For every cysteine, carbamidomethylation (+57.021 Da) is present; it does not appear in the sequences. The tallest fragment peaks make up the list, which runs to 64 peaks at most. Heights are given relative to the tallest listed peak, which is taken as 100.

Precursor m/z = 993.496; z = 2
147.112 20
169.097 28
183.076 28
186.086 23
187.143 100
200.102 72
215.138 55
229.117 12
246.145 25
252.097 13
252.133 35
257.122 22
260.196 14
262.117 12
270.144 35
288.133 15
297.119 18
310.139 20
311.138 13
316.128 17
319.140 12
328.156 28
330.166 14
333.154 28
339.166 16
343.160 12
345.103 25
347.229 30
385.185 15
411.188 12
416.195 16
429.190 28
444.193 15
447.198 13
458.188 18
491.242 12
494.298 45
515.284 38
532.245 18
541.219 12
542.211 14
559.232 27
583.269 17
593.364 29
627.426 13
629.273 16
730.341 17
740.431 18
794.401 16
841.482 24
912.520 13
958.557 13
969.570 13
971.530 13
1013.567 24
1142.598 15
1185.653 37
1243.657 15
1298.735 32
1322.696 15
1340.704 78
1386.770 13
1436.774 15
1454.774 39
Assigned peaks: 147.112: y1+, 260.196: y2+, 347.229: y3+, 494.298: y4+, 593.364: y5+, 740.431: y6+, 841.482: y7+, 912.520: y8+, 1013.567: y9+, 1142.598: y10+, 1243.657: y11+, 1340.704: y12+, 1454.774: y13+, 200.102: b2+, 328.156: b3+, 385.185: b4+, 532.245: b5+, 1322.696: y12-H2O+, 183.076: b2-NH3+, 311.138: b3-NH3+, 629.273: b6-NH3+, 319.140: internal GFN, 333.154: internal QGF, 416.195: internal GFNP, 447.198: internal QGFN
Proposed sequence: AQQGFNPTETATFVFSLK
Confidence: 0.99
Chemical formula: C91H136N22O28
Matched intensity: 42%
Bond coverage: 16 of 17
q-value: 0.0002
Protein: Putative RsbT co-antagonist protein rsbRA (NITMOv2_2687, A0A0K2GE18)
Location: 83-100
Protein's organism: Nitrospira moscoviensis
Observed mass: 1984.977 Da
Stretches of unproven order: A1-Q2

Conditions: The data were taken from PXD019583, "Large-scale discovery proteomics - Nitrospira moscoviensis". The sample was sourced from Nitrospira moscoviensis. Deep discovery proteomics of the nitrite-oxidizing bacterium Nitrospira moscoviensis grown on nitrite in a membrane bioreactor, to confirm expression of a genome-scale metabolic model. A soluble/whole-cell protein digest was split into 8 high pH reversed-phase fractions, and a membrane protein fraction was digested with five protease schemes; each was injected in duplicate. Sample details: run type: fraction series; strain: M-1; genome: NZ_CP011801.1; material: cells; medium: NOB mineral salts medium with nitrite; setting: membrane bioreactor, steady state; extract: soluble protein fraction, high pH reversed-phase fractionated; fraction: high pH fraction 7. Protein digestion was performed with trypsin. Instrument for these spectra: Q Exactive.